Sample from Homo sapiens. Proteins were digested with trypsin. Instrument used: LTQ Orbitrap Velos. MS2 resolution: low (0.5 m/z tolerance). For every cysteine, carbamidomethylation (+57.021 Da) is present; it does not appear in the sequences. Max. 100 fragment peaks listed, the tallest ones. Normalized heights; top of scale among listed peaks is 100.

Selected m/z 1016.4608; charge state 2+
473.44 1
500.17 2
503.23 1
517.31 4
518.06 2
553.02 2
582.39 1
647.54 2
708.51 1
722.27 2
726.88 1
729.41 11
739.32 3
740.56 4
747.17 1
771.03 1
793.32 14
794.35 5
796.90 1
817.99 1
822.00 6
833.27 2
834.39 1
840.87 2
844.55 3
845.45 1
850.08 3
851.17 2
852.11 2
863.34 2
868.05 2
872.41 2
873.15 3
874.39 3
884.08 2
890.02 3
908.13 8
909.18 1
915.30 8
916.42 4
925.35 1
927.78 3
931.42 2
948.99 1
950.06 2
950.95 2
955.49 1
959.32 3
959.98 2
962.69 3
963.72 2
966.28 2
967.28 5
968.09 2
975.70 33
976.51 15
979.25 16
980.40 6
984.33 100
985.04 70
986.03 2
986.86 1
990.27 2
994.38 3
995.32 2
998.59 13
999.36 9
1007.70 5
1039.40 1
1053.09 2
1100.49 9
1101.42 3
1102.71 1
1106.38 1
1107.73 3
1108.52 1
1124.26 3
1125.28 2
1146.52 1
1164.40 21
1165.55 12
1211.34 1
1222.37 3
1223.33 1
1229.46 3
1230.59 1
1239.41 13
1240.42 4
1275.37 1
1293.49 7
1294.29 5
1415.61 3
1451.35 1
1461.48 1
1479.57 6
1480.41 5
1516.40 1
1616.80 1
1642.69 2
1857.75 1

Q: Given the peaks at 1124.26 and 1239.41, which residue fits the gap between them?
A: The distance between the peaks is 115.15, which fits the residue mass of aspartate (D), 115.03.

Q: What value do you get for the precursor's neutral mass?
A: In daltons, 2030.907, from (m/z − 1.00728) × 2.

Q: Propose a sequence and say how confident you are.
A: NSSTYWEGKADM[+15.9949]ETLQR (99%)

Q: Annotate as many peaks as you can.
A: 517.31 (y4), 722.27 (b6-NH3), 739.32 (b6), 793.32 (y6), 794.35 (y6 M+1), 822.00 (y13²⁺), 872.41 (y14²⁺), 959.32 (y16²⁺), 979.25 (y8), 980.40 (y8 M+1), 1124.26 (b10), 1125.28 (b10 M+1), 1164.40 (y10), 1165.55 (y10 M+1), 1222.37 (b11-NH3), 1223.33 (b11-NH3 M+1), 1239.41 (b11), 1240.42 (b11 M+1), 1293.49 (y11), 1294.29 (y11 M+1), 1479.57 (y12), 1480.41 (y12 M+1)